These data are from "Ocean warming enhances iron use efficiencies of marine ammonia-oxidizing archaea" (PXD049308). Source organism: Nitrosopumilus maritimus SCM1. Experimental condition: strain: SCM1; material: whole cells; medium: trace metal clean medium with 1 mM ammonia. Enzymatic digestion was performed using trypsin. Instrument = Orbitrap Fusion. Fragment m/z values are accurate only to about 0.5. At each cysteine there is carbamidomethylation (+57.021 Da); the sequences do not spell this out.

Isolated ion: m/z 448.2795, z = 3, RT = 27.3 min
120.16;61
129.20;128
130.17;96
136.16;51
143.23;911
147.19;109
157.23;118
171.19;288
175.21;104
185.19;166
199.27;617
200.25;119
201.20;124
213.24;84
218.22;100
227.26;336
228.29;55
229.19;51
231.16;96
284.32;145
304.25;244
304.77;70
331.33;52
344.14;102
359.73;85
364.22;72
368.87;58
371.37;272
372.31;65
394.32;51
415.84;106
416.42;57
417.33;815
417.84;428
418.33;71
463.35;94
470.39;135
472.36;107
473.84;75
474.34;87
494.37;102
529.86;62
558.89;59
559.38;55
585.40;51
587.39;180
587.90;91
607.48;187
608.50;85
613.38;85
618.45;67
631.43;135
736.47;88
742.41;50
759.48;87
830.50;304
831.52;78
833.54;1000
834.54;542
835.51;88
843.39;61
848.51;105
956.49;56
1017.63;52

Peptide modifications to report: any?
No, nothing to report.

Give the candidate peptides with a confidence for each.
LLVAIPEHVPVR
Match confidence: confident, 99%

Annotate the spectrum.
{"y1-18": 157.23, "y1": 175.21, "a2": 199.27, "b2": 227.26, "b6^2 or y5^2": 304.25, "y6-18^2 or b7-18^2": 359.73, "y3": 371.37, "y3 13C": 372.31, "y7^2": 417.33, "y4": 470.39, "y8^2": 473.84, "y10^2": 558.89, "y5 or b6": 607.48, "y6 or b7": 736.47, "y7": 833.54, "y7 13C": 834.54, "y9": 1017.63}

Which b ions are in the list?
b2.

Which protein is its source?
Succinate--CoA ligase [ADP-forming] subunit alpha (sucD, A9A4P2), residues 104 to 115.